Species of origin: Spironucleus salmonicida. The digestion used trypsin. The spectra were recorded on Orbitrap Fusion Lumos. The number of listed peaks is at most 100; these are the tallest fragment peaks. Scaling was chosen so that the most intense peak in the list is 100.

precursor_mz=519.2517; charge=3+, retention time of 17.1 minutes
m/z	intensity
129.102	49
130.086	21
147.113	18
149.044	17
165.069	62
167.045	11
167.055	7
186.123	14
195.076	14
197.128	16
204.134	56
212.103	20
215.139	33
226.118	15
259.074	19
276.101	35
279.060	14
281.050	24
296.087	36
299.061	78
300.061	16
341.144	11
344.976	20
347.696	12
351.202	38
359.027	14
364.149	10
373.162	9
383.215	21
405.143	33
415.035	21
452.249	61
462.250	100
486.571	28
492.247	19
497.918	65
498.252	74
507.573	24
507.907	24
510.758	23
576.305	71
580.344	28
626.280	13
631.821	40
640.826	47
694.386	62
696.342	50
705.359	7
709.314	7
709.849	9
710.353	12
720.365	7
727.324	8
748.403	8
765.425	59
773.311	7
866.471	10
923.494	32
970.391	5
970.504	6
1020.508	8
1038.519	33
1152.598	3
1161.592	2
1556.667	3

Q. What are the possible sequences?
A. M[+15.9949]QELDGTANKTFGK
Conf.: 0.99

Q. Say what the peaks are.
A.
y(1)-H2O 129.102
y(1)-NH3 130.086
y(1) 147.113
y(2)-H2O 186.123
y(2) 204.134
b(2)-CH4SO 212.103
b(2)-NH3 259.074
b(2) 276.101
b(3)-CH4SO 341.144
y(6)(2+) 347.696
y(3) 351.202
y(7)(2+) 383.215
b(3) 405.143
y(4) 452.249
y(9)(2+) 462.250
precursor-CH4SO(3+) 497.918
precursor-CH4SO(3+) M+1 498.252
y(10)-H2O(2+) 510.758
y(11)(2+) 576.305
y(5) 580.344
b(6)-CH4SO 626.280
y(12)-H2O(2+) 631.821
y(12)(2+) 640.826
y(6) 694.386
y(13)-NH3(2+) 696.342
b(7)-CH4SO 727.324
y(7)-NH3 748.403
y(7) 765.425
b(7)-H2O 773.311
y(8) 866.471
y(9) 923.494
y(10)-H2O 1020.508
y(10) 1038.519

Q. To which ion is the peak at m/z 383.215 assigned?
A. The ion at m/z 383.215 is y(7)(2+), corresponding to the last 7 residues (ANKTFGK), charge 2+.

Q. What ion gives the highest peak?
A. The peak at m/z 462.250 is y(9)(2+): the last 9 residues (GTANKTFGK), charge 2+.

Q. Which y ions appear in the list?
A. y1, y2, y3, y4, y5, y6, y7, y8, y9, y10, y11 and y12.